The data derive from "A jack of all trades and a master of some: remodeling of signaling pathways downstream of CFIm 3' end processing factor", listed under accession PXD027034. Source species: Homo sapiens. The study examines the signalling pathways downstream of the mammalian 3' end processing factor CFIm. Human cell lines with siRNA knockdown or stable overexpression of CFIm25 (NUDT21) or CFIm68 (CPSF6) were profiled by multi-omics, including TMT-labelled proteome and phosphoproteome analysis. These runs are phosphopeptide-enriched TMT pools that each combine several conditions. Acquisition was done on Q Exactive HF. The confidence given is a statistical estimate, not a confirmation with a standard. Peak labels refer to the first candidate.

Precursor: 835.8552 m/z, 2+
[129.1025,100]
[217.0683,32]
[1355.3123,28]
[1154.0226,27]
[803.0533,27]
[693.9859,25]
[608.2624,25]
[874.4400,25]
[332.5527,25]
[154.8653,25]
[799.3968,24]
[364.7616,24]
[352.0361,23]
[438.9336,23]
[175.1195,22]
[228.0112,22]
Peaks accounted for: none
Match: unknown